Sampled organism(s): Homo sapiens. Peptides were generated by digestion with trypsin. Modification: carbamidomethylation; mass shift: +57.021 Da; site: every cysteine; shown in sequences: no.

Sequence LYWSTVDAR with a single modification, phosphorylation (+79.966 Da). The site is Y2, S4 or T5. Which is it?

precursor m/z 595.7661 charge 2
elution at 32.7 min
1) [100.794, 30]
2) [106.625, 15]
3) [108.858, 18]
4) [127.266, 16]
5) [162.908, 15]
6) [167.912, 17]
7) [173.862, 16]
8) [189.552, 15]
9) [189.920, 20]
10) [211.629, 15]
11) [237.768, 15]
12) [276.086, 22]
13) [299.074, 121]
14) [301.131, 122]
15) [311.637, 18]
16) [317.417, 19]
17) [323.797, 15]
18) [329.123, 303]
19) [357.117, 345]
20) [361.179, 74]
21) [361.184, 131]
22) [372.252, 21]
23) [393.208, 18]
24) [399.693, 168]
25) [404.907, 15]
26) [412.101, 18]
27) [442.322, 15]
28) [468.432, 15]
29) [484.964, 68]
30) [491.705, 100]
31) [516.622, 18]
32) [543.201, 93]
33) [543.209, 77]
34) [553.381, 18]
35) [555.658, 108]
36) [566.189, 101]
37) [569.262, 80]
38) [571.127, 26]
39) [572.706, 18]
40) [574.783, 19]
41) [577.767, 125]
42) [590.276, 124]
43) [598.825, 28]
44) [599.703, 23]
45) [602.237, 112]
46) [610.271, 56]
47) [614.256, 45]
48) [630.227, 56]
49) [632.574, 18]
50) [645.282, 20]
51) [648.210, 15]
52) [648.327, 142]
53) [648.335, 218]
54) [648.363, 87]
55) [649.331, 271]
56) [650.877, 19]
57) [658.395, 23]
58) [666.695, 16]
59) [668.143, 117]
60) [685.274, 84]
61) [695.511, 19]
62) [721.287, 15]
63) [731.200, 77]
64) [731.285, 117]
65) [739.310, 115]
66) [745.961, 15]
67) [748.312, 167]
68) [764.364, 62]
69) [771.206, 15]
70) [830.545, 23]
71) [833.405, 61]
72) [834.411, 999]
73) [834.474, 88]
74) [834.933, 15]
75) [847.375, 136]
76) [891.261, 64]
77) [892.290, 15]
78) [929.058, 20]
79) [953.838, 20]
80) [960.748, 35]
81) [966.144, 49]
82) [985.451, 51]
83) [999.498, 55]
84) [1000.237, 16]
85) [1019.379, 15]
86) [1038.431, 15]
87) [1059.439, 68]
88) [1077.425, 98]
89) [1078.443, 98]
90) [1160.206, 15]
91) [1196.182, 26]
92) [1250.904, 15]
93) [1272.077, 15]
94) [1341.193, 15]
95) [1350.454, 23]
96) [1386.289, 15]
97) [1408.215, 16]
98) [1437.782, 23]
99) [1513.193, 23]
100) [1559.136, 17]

Site: Y2. Peptide: LY[Phospho]WSTVDAR. Looking at b2 at 357.117, y6 at 648.335 and y7 at 834.411, the match is with Y2, not with S4. A modification at Y2 accounts for b2 at 357.117, y6 at 648.335 and y7 at 834.411, whereas one at T5 does not.

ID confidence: confident, 99%
Ions assigned: a2 at 329.12, b2 at 357.12, y3 at 361.18, b3 at 543.20, a4 at 602.24, b4 at 630.23, y6 at 648.34, b5 at 731.29, y7 at 834.41, y8-H2O at 1059.44, y8 at 1077.43